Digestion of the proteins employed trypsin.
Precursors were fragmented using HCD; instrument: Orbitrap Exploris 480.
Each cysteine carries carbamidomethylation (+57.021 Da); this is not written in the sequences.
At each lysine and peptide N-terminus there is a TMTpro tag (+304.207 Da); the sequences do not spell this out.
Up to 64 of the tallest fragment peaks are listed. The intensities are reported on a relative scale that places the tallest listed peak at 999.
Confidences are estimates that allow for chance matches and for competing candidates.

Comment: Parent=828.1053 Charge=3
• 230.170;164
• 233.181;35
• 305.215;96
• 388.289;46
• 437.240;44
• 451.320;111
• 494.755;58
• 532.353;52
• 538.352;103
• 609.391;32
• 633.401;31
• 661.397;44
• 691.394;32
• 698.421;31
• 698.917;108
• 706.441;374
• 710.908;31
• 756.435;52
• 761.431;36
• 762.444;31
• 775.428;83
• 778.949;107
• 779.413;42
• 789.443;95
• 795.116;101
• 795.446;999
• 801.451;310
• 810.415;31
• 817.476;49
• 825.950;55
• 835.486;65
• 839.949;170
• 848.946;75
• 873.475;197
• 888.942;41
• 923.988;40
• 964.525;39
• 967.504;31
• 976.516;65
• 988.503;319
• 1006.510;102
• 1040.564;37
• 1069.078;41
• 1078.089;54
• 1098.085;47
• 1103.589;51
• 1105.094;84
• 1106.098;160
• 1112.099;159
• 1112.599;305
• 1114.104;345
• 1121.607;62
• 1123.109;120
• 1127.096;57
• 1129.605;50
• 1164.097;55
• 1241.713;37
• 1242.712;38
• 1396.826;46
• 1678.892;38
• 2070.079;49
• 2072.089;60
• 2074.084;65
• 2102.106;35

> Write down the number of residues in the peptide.
A total of 13 residues.

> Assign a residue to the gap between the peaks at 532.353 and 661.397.
A gap of 129.044 fits glutamate (E), residue mass 129.043.

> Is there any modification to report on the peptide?
Yes, report phosphorylation on T5.

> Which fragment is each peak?
y1 451.320
y2 538.352
y3 609.391
y4 706.441
y5 835.486
y6 964.525
y7 1396.826
y7^2+ 698.917
y8^2+ 756.435
b2 532.353
b3 661.397
b9^2+ 888.942
y5-H2O 817.476
b5-H3PO4 873.475
b5-H3PO4^2+ 437.240
b6-H3PO4 988.503
b6-H3PO4^2+ 494.755
b7-H3PO4^2+ 710.908
b8-H3PO4^2+ 775.428
b9-H3PO4 1678.892
b9-H3PO4^2+ 839.949
b11-H3PO4^2+ 923.988
b12-H3PO4^2+ 967.504
a3 633.401
parent-H3PO4^3+ 795.446
internal-KEE 691.394
intact tag 305.215

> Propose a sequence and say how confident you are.
AREET(+79.97)DKEEPASK
Match confidence: 0.99
Also possible: none

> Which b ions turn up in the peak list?
b2, b3 and b9.